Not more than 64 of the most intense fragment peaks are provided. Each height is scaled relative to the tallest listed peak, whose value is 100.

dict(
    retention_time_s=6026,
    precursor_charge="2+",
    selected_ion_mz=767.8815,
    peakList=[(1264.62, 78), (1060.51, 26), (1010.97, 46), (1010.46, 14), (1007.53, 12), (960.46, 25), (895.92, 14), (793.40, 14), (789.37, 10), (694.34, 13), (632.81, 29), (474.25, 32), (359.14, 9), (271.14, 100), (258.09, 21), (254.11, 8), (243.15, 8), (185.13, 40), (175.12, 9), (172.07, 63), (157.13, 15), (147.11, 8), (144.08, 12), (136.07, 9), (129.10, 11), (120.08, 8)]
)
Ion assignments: 147.11 = y1 +K; 474.25 = y4 +PTE; 694.34 = y6 +GY; 793.40 = y7 +V; 1007.53 = y9 +TI; 1264.62 = y11 +PC[Carbamidomethyl]; 632.81 = y11^2+; 172.07 = b2 +NG; 271.14 = b3 +V; 129.10 = y1-18; 254.11 = b3-17; 144.08 = a2; 243.15 = a3; 258.09 = internal PC[Carbamidomethyl]; 359.14 = internal PC[Carbamidomethyl]T; 136.07 = Y immonium
Call: NGVPC[Carbamidomethyl]TIVGYPTEK
Reliability: near certain, 99%
Other candidates: n/a
Modifications: carbamidomethylation on C5; Chemical formula: C67H107N17O22S; Calculated monoisotopic mass: 1533.7497 Da; Error: -0.8 ppm; Intensity explained: 67%; Bond coverage: 7 of 13; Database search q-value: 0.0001; From protein: Carbamoyl phosphate synthase arginine-specific large chain (THAPSDRAFT_40323, B8BZG0); Neutral mass: 1533.748 Da; Order not shown by the fragments: N1-G2, P4-C5, T6-I7, G9-Y10, P11-E13

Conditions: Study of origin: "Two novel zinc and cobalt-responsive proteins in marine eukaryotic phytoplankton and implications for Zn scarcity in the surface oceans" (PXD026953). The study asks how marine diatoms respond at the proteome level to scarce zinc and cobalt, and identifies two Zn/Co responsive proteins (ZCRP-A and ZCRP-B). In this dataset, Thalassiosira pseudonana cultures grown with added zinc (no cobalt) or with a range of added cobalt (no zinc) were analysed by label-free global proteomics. The sample: organism: Thalassiosira pseudonana; strain: CCMP1335; material: whole cells; treatment: zinc added (no cobalt); time: log phase; medium: EDTA-buffered trace metal seawater medium. Enzyme used for proteolysis: trypsin. For these measurements the instrument was Q Exactive.